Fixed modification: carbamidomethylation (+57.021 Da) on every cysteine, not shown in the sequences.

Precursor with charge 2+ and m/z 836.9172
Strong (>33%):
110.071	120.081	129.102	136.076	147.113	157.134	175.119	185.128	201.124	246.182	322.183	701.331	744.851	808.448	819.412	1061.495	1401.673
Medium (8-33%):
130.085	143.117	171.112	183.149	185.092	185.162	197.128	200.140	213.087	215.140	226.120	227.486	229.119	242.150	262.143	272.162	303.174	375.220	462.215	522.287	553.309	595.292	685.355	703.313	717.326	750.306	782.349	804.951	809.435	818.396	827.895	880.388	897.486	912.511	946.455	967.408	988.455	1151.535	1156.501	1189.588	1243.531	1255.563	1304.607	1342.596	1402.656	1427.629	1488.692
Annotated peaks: 147.113 -> y1+ +K | 246.182 -> y2+ +V | 375.220 -> y3+ +E | 522.287 -> y4+ +F | 685.355 -> y5+ +Y | 946.455 -> y7+ +NF | 1061.495 -> y8+ +D | 1189.588 -> y9+ +K | 595.292 -> y9++ | 1304.607 -> y10+ +D | 1401.673 -> y11+ +P | 701.331 -> y11++ | 1488.692 -> y12+ +S | 744.851 -> y12++ | 185.128 -> b2+ +AI | 272.162 -> b3+ +S | 988.455 -> b9+ | 1151.535 -> b10+ +Y | 1427.629 -> b12+ +FE | 129.102 -> y1-H2O+ | 130.085 -> y1-NH3+ | 157.134 -> a2+ | 827.895 -> prec-H2O++ | 185.092 -> internal SP | 201.124 -> internal IS | 213.087 -> internal PD | 229.119 -> internal EV | 120.081 -> imm(F) | 136.076 -> imm(Y)
What it could be:
  AISPDKDNFYFEVK (prob. 99%)
Mods: none; Monoisotopic mass: 1671.8144 Da; Error: +3.2 ppm; Matched intensity: 59%; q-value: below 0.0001; Organism: Bos taurus; Order not shown by the fragments: A1-I2, N8-F9

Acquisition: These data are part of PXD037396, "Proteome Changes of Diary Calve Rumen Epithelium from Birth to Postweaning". The sample was obtained from Bos taurus. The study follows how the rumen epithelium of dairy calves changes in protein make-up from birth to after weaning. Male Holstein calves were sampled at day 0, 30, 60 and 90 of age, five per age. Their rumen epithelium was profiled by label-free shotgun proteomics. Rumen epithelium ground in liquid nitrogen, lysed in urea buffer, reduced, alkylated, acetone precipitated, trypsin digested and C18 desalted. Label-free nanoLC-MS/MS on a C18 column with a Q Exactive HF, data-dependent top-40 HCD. The sample: strain: Holstein; material: rumen epithelium. The enzyme used for digestion was trypsin. Data were collected with HCD fragmentation on Q Exactive HF.